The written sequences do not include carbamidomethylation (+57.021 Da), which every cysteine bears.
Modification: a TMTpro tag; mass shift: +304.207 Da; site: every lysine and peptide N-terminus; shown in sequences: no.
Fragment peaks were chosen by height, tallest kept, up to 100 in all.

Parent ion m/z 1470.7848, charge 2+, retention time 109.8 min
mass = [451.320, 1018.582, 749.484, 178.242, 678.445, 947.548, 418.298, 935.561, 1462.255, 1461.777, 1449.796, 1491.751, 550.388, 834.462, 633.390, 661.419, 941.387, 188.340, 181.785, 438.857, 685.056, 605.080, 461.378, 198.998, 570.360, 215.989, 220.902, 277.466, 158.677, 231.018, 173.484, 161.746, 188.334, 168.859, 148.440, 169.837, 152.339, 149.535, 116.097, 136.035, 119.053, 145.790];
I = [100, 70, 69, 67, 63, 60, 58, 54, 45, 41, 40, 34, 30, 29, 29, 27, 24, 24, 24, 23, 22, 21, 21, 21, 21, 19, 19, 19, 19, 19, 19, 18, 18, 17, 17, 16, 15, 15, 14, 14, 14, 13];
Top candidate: LSQNSLASQEEGSLGEAWAQVK, probability 99%
Calculated mass: 2939.5486 Da
Error: +2.2 ppm
Matched intensity: 58%
Source protein: Growth arrest-specific protein 7 (GAS7, O60861)
Observed mass: 2939.555 Da
Residues whose order the peaks leave open: S2-Q3, N4-S5, S8-E11, G12-A17
Fragment matches: 418.298 is b1 | 451.320 is y1 | 550.388 is y2 | 633.390 is b3 | 661.419 is y3-NH3 | 678.445 is y3 | 749.484 is y4 | 834.462 is b5 | 935.561 is y5 | 947.548 is b6 | 1018.582 is b7 | 1449.796 is y11 | 1461.777 is precursor-H2O++ | 1462.255 is precursor-NH3++ | 1491.751 is b11

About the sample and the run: Sample organism: Homo sapiens. The study asks how threonine and the tRNA t6A-modifying enzyme YRDC support elevated translation in glioblastoma stem cells. Proteomes of patient-derived glioblastoma stem cells grown in control or threonine-altered medium were compared using multiplexed TMTpro labelling. Conditions of this sample: strain: GSC456; material: glioblastoma stem cells; health: glioblastoma; fraction: 04. Digestion: trypsin. Instrument: Orbitrap Fusion Lumos, HCD.